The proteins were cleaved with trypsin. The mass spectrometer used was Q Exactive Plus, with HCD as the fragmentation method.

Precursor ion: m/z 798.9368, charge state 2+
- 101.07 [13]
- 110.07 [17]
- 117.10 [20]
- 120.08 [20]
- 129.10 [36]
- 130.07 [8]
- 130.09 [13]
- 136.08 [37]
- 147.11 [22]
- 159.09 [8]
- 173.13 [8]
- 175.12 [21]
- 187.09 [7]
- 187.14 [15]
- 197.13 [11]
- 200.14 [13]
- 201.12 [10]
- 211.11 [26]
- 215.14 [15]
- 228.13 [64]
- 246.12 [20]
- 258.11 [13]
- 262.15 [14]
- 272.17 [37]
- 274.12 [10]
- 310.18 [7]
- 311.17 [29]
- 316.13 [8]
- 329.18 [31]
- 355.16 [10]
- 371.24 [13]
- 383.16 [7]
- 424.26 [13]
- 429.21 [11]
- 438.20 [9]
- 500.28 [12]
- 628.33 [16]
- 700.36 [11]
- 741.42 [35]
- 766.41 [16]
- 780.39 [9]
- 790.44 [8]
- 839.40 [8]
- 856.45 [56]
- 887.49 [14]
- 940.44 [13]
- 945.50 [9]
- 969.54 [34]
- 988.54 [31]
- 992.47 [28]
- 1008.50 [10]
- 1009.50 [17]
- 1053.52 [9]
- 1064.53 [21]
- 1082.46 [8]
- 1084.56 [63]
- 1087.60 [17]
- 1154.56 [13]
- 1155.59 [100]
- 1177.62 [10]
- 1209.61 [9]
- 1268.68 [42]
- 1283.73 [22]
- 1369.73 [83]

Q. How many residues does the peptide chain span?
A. 14 residues in total.

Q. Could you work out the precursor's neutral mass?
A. With 1.00728 as the proton mass, (m/z − 1.00728) × 2 = 1595.859 Da.

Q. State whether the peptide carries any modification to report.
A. No, there is none to report.

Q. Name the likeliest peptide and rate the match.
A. VQTLADIDLQEVPR
Posterior probability: 0.99
Next best: none found

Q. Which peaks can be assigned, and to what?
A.
y1	175.12
y2	272.17
y3	371.24
y4	500.28
y9	1084.56
y10	1155.59
y11	1268.68
y12	1369.73
b2	228.13
b3	329.18
b6	628.33
b8	856.45
b2-NH3	211.11
b3-H2O	311.17
b4-H2O	424.26
b8-NH3	839.40
a2	200.14
int. TL-CO	187.14
int. VP	197.13
int. TL	215.14
int. QE	258.11
imm Q	101.07

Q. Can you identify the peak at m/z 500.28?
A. Ion: y4. m/z: 500.28. Corresponds to the last 4 residues (EVPR), charge 1+.